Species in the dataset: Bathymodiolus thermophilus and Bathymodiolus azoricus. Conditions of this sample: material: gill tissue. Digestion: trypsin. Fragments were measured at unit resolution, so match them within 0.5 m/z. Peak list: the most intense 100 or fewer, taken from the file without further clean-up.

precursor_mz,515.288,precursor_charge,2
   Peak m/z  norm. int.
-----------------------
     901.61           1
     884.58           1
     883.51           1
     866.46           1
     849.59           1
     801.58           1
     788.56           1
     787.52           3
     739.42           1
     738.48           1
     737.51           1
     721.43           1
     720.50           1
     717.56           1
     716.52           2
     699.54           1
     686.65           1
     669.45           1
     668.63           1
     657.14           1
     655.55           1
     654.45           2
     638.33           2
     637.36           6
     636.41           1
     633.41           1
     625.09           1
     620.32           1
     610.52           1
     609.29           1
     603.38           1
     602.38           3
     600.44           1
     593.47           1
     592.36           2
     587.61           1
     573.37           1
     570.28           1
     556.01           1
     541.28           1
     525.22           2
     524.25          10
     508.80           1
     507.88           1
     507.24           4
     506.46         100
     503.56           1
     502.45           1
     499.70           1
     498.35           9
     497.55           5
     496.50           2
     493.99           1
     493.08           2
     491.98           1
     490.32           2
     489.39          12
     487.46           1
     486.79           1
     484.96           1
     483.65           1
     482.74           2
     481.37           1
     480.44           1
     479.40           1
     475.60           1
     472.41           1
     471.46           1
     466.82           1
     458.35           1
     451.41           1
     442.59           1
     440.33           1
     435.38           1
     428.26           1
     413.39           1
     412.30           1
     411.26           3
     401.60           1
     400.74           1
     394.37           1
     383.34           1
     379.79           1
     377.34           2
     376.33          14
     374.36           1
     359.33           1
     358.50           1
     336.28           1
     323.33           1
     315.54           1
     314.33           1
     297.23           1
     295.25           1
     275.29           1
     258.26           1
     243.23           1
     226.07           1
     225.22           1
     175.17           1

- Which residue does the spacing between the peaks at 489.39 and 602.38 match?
  The peaks are 112.99 apart, matching leucine or isoleucine (L/I) with residue mass 113.08.

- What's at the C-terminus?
  The residue is lysine (K).

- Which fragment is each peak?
  - 376.33: y3 +TQK
- 489.39: y4 +I
- 602.38: y5 +L
- 716.52: y6 +N
- 787.52: y7 +A
- 411.26: b4-NH3
- 524.25: b5-NH3
- 637.36: b6-NH3
- 506.46: precursor-H2O++
- 377.34: y3 M+1
- 412.30: b4-NH3 M+1
- 490.32: y4 M+1
- 525.22: b5-NH3 M+1
- 603.38: y5 M+1
- 638.33: b6-NH3 M+1
- 717.56: y6 M+1
- 788.56: y7 M+1

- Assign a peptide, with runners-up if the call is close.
  - QNANLITQK: 0.99

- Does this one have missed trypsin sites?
  Zero.

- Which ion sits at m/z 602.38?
  m/z 602.38 is assigned as y5, that is, the last 5 residues (LITQK), charge 1+.

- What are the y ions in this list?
  y3, y4, y5, y6 and y7.